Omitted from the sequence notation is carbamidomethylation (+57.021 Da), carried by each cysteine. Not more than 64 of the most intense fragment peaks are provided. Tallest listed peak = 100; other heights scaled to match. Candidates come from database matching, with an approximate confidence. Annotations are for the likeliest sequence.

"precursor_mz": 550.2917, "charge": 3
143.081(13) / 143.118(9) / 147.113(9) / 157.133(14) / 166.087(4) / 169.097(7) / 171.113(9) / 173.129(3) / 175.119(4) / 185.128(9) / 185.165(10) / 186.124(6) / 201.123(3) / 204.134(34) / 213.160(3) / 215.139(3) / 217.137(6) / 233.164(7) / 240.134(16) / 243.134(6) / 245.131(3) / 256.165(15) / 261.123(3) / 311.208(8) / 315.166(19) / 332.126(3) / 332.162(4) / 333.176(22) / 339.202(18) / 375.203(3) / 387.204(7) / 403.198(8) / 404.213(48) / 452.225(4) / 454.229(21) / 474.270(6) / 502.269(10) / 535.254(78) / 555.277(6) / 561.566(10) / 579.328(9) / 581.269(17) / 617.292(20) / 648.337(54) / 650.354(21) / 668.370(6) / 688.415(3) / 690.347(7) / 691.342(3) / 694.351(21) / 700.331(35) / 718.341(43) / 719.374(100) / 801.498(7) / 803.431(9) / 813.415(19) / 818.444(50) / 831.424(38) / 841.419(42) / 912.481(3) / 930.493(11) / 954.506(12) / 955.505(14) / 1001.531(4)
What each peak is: 147.113 (y1+ +K), 204.134 (y2+ +G), 333.176 (y3+ +E), 404.213 (y4+ +A), 535.254 (y5+ +M), 648.337 (y6+ +I), 719.374 (y7+ +A), 818.444 (y8+ +V), 261.123 (b2+ +YP), 332.162 (b3+ +A), 403.198 (b4+ +A), 502.269 (b5+ +V), 617.292 (b6+ +D), 718.341 (b7+ +T), 831.424 (b8+ +I), 930.493 (b9+ +V), 1001.531 (b10+ +A), 186.124 (y2-H2O+), 315.166 (y3-H2O+), 650.354 (y13-H2O++), 700.331 (b7-H2O+), 813.415 (b8-H2O+), 912.481 (b9-H2O+), 375.203 (a4+), 474.270 (a5+), 690.347 (a7+), 803.431 (a8+), 143.081 (int AA), 143.118 (int AV-CO), 157.133 (int AI-CO), 169.097 (int PA), 171.113 (int AV), 185.128 (int AI), 185.165 (int IV-CO), 213.160 (int IV), 215.139 (int TI), 217.137 (int IM-CO), 240.134 (int PAA), 245.131 (int IM), 332.126 (int MAE), 339.202 (int PAAV), 387.204 (int AIMA), 454.229 (int PAAVD), 555.277 (int PAAVDT)
Proposed sequence: YPAAVDTIVAIMAEGK (almost certain)
Modified residues: none
Molecular formula: C74H121N17O23S
Error: -0.6 ppm
Share of listed intensity explained: 81%
Bonds covered: 14 of 15
Source protein: Malignant T-cell-amplified sequence 1 (MCTS1, Q9ULC4)
Taxon: Homo sapiens
Residues the ladder does not order: Y1-P2

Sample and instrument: organism=Homo sapiens. Conditions of this sample: strain: NB4; material: cells; medium: RPMI-1640; method: label-free nanoLC-MS/MS, Q Exactive, Top10 HCD. The spectra were recorded with HCD fragmentation.